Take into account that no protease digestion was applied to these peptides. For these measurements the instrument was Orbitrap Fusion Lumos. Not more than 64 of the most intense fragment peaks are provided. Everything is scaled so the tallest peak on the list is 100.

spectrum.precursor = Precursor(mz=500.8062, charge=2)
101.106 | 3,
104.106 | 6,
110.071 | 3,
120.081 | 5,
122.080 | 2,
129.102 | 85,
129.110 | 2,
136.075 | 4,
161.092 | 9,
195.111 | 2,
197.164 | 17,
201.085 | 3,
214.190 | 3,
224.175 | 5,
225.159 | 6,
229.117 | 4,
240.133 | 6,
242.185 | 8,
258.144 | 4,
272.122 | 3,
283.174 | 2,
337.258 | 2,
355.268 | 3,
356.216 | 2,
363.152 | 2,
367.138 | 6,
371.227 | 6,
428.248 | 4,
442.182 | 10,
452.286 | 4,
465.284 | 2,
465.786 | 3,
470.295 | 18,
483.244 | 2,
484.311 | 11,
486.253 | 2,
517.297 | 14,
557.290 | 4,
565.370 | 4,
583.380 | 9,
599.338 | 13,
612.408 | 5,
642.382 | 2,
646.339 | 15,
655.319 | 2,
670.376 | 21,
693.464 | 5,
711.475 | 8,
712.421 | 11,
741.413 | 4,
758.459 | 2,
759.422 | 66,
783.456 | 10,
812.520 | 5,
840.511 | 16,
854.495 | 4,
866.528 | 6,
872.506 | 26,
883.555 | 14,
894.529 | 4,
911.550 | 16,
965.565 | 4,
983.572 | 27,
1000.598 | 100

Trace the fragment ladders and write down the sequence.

Precursor m/z = 500.8062, charge = 2+, neutral mass = 999.598 Da.

Stepping through the y ions from the C-terminus, beginning from water plus a proton (19.018):
y2 161.092: +142.074 = a mass that would fit A + A
y ion 517.297: +356.205 = a gap of unknown composition
y ion 646.339: +129.042 = E
y ion 759.422: +113.083 = L/I
y ion 872.506: +113.084 = L/I
The whole peptide (MH+) lies 128.10 above the last y ion, matching K

We read the b series from the N-terminus, starting from a proton (1.007):
b2 242.185: +241.178 = tentatively K + L/I, order unknown
b3 355.268: +113.083 = L/I
b4 484.311: +129.043 = E
b5 612.408: +128.097 = K
b6 711.475: +99.067 = V
b7 840.511: +129.036 = E
b8 911.550: +71.039 = A
The last b ion falls 71.04 short of MH+ minus water, which corresponds to A

The matching peptide is KILEKVEAA; 999.596 Da is its calculated mass. The masses do not tell L from I, so that choice is not read from the ladders.

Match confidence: confident
Explained peaks:
101.106	a1
161.092	y2
214.190	a2
224.175	b2-18
225.159	b2-17
242.185	b2
272.122	y3-18
337.258	b3-18
355.268	b3
356.216	int ILE
371.227	int LEK
428.248	y8-17^2+
470.295	int LEKV
484.311	b4
486.253	int EKVE
517.297	y5
612.408	b5
646.339	y6
693.464	b6-18
711.475	b6
741.413	y7-18
759.422	y7
812.520	a7
840.511	b7
854.495	y8-18
872.506	y8
883.555	a8
894.529	b8-17
911.550	b8
1000.598	prec